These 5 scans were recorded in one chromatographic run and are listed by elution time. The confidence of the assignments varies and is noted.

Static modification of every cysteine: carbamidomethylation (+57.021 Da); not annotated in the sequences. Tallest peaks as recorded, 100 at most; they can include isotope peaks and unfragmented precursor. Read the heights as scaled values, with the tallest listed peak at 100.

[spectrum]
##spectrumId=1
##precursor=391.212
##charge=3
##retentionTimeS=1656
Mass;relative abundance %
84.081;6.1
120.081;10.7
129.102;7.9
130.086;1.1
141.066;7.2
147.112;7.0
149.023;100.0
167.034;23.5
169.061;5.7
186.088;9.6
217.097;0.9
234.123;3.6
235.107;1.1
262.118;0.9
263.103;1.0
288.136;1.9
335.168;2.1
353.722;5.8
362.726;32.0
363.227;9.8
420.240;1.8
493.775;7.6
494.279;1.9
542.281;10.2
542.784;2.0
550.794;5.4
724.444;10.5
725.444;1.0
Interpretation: ANFDPSKHKK
Confidence: almost certain
Lower-ranked matches: none
Share of listed intensity explained: 51%; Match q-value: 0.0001; Protein match: tRNA uridine(34) hydroxylase (trhO, Q88M17); Protein positions: 164-173; Organism: Pseudomonas putida
Assignments: 362.73 (y6²⁺), 120.08 (immonium F), 724.44 (y6), 542.28 (y9-NH3²⁺), 363.23 (y6²⁺ iso1), 186.09 (b2), 129.10 (y1-H2O), 493.78 (y8²⁺), 147.11 (y1), 84.08 (immonium K-NH3), 353.72 (y6-H2O²⁺), 169.06 (b2-NH3), 550.79 (y9²⁺), 234.12 (internal NF-CO), 542.78 (y9-NH3²⁺ iso1), 494.28 (y8²⁺ iso1), 420.24 (y7²⁺), 130.09 (y1-NH3), 235.11 (internal FD-CO), 725.44 (y6 iso1), 263.10 (internal FD), 262.12 (internal NF)

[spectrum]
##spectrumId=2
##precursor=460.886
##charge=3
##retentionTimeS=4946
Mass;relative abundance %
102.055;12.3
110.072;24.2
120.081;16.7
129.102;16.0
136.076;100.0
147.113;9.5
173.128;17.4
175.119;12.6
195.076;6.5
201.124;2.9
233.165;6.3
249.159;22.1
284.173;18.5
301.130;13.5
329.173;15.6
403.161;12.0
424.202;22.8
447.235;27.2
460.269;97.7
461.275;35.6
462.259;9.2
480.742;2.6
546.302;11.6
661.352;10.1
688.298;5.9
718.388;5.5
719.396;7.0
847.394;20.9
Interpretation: QEYLGDEVYHK
Confidence: almost certain
Lower-ranked matches: none
Share of listed intensity explained: 56%; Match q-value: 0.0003; Protein match: Glutamine amidotransferase, class I (PP_1842, Q88LT5); Protein positions: 201-211; Organism: Pseudomonas putida
Assignments: 136.08 (immonium Y), 447.24 (y3), 110.07 (immonium H), 424.20 (y7²⁺), 847.39 (y7), 284.17 (y2), 129.10 (y1-H2O), 329.17 (y5-H2O²⁺), 301.13 (internal YH), 102.06 (immonium E), 403.16 (b3-H2O), 546.30 (y4), 147.11 (y1), 688.30 (b6-H2O), 480.74 (y8²⁺)

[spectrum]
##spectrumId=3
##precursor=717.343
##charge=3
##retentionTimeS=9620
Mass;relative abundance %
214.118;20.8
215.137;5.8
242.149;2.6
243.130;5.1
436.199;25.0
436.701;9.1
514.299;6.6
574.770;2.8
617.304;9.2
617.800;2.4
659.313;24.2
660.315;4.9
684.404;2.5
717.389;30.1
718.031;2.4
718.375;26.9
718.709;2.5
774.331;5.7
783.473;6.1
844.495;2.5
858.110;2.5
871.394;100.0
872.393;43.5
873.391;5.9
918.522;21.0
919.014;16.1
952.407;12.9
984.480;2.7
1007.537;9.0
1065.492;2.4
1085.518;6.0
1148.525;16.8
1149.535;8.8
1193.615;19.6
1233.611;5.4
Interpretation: VQTEHNGDALTLPDYFSSR
Confidence: highly likely
Lower-ranked matches: none
Share of listed intensity explained: 59%; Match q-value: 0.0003; Protein match: Sodium/proline symporter (putP, Q88D81); Protein positions: 147-165; Organism: Pseudomonas putida
Assignments: 871.39 (y7), 872.39 (y7 iso1), 436.20 (y7²⁺), 659.31 (y5), 1148.53 (b11-H2O), 952.41 (b9), 436.70 (y7²⁺ iso1), 1149.54 (b11-H2O iso1), 1085.52 (y9), 873.39 (y7 iso2), 215.14 (internal LT), 774.33 (y6), 660.32 (y5 iso1), 574.77 (b11-H2O²⁺), 984.48 (y8), 1065.49 (b10)

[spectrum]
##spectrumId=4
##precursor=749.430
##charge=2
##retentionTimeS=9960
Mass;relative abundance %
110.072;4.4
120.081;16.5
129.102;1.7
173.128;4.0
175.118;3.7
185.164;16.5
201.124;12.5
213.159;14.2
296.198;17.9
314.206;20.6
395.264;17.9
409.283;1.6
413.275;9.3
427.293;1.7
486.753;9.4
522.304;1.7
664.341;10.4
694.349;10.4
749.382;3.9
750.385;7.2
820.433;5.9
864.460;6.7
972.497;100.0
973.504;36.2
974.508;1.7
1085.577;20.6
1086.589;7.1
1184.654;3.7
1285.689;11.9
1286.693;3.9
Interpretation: LVTVLPEEIEVTR
Confidence: highly likely
Lower-ranked matches: none
Share of listed intensity explained: 81%; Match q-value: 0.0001; Protein match: Transcriptional regulator, LysR family (PP_4668, Q88E00); Protein positions: 258-270; Organism: Pseudomonas putida
Assignments: 972.50 (y8), 973.50 (y8 iso1), 1085.58 (y9), 314.21 (b3), 296.20 (b3-H2O), 395.26 (b4-H2O), 185.16 (a2), 213.16 (b2), 201.12 (internal VT), 1285.69 (y11), 486.75 (y8²⁺), 413.28 (b4), 1086.59 (y9 iso1), 173.13 (internal VT-CO), 1286.69 (y11 iso1), 1184.65 (y10), 175.12 (y1), 974.51 (y8 iso2)

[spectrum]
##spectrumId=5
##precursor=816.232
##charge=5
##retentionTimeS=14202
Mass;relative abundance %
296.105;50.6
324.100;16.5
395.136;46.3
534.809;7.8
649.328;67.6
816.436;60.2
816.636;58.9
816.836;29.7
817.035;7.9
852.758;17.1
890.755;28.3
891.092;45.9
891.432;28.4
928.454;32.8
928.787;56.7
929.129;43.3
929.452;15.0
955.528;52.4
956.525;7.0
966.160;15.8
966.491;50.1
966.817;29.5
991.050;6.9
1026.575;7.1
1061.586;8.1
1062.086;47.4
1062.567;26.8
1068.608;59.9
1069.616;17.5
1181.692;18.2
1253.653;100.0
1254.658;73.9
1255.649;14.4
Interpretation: MTSTPKPLVLIILDGFGHSDIPEHNAIFAANKPVYDR
Confidence: about even
Lower-ranked matches: none
Assignments: 649.33 (y5), 1068.61 (b10), 928.79 (y25³⁺ iso1), 955.53 (b9), 891.09 (y24³⁺ iso1), 929.13 (y25³⁺ iso2), 928.45 (y25³⁺), 891.43 (y24³⁺ iso2), 890.76 (y24³⁺), 1181.69 (b11), 1069.62 (b10 iso1), 534.81 (b10²⁺), 956.53 (b9 iso1)

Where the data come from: The specimen is from Pseudomonas putida KT2440. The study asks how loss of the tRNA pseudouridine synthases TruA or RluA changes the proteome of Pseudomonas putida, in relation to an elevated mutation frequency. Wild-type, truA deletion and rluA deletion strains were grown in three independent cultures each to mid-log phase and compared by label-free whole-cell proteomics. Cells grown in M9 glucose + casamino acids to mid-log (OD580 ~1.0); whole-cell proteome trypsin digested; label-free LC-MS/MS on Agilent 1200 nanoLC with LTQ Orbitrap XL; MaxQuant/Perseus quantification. Recorded for this sample: strain: PaW85 (KT2440 isogenic); material: whole cells; genotype: truA deletion; medium: M9 glucose + casamino acids; time: mid-log phase. The sample was digested using trypsin. These spectra were measured on LTQ Orbitrap XL.